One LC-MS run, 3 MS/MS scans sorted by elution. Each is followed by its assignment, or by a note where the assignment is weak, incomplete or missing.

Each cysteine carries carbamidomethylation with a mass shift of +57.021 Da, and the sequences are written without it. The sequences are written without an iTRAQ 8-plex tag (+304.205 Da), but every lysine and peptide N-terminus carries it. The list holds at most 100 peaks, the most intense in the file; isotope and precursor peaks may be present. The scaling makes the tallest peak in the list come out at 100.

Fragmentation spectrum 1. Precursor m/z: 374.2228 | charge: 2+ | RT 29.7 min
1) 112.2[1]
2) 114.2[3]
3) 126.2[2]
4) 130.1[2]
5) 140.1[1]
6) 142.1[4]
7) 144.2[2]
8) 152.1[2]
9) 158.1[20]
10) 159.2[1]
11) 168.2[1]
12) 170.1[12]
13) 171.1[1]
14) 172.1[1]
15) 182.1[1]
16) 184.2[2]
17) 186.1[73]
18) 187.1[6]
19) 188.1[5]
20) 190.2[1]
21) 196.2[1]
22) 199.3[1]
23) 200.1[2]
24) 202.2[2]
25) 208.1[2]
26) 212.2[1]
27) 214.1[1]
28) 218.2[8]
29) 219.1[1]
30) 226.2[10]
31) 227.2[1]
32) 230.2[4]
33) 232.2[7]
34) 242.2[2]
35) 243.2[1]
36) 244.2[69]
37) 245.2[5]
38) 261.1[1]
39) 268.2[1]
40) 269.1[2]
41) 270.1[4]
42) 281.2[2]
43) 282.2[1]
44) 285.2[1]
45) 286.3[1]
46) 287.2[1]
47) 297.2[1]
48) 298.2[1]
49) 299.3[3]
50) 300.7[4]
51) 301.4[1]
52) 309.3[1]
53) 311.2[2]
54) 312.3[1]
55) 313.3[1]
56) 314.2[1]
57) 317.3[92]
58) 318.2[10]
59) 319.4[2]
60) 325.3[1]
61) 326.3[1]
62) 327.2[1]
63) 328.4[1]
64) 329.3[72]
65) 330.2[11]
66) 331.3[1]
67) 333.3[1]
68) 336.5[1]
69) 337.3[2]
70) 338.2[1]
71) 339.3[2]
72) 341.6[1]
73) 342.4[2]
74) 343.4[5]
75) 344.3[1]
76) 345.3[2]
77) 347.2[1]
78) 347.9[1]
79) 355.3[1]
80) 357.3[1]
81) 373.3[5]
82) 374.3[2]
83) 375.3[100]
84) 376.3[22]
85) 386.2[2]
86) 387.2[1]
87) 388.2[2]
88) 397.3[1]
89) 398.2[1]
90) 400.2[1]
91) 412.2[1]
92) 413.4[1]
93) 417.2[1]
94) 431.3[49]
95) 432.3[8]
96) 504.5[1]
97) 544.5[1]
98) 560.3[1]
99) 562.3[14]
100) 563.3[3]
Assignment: no peptide assigned

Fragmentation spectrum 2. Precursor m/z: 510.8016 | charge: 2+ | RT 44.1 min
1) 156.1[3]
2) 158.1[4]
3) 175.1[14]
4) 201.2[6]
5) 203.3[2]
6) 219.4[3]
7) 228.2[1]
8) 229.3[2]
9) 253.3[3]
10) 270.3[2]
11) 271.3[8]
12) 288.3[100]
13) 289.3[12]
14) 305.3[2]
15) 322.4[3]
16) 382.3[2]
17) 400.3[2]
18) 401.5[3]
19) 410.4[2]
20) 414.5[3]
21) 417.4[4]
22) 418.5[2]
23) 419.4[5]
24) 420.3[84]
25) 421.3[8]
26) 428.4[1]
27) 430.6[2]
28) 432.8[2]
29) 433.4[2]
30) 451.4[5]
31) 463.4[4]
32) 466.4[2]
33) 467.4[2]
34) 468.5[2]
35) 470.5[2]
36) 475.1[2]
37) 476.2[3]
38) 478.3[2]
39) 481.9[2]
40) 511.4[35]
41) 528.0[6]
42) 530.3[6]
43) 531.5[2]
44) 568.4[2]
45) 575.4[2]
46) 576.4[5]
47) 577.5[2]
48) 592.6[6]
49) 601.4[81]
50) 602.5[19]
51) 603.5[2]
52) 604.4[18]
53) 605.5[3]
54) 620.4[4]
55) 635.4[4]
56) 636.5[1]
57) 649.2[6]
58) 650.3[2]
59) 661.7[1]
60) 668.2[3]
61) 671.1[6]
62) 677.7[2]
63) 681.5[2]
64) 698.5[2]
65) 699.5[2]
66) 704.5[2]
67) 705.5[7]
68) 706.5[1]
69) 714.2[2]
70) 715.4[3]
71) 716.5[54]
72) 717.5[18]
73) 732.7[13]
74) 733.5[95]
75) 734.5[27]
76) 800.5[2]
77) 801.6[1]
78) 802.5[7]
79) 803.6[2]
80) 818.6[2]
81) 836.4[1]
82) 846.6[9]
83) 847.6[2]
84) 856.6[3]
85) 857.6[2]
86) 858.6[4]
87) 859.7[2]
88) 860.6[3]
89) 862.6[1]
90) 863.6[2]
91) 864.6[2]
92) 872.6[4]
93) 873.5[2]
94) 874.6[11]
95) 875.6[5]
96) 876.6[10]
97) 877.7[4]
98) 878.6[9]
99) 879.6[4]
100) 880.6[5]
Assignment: unidentified

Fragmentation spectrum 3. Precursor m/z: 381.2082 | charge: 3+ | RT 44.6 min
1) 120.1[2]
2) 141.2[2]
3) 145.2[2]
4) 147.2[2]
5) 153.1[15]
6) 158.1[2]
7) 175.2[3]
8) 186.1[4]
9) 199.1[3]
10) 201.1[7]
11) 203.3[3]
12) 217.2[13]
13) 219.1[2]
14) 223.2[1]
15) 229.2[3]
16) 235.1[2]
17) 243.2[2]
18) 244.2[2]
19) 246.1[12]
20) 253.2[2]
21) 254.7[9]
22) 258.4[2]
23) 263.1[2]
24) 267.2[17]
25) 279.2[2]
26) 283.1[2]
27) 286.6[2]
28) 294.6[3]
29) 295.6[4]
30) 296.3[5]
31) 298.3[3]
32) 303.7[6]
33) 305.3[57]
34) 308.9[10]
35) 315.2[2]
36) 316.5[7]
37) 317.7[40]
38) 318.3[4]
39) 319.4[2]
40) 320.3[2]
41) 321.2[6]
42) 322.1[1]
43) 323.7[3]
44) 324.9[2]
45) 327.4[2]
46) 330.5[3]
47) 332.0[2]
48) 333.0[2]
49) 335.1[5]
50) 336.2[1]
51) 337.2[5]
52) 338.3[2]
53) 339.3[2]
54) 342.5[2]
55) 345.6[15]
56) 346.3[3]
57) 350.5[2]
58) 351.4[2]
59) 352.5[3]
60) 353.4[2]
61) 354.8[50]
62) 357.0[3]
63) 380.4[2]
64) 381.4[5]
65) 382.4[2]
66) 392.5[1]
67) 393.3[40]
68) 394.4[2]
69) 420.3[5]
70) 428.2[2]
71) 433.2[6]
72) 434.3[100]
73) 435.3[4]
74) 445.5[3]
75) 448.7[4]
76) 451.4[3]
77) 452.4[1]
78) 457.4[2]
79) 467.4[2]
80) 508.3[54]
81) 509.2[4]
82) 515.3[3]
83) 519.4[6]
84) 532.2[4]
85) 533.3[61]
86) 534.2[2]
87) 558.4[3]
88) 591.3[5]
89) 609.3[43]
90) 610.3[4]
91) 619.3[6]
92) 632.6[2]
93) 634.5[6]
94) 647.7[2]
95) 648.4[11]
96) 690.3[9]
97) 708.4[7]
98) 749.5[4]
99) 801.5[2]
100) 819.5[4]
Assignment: EVTDFAR (highly likely)
Mods: only the fixed ones; Monoisotopic mass: 1140.6082 Da; Stretches of unproven order: none
Fragment ions:
  175.2 y1
  246.1 y2
  393.3 y3
  508.3 y4
  254.7 y4++
  609.3 y5
  305.3 y5++
  708.4 y6
  354.8 y6++
  434.3 b1
  533.3 b2
  267.2 b2++
  634.5 b3
  317.7 b3++
  749.5 b4
  229.2 y2-NH3
  690.3 y6-H2O
  345.6 y6-H2O++
  394.4 y3 iso1
  435.3 b1 iso1
  509.2 y4 iso1
  534.2 b2 iso1
  610.3 y5 iso1

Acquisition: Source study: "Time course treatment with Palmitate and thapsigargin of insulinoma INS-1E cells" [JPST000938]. The sample under study is from Rattus rattus. Sample conditions: material: INS-1E insulinoma cells; strain: INS-1E. The sample was digested using trypsin. Acquisition: CID on LTQ Orbitrap Velos. Fragment tolerance: 0.5 m/z.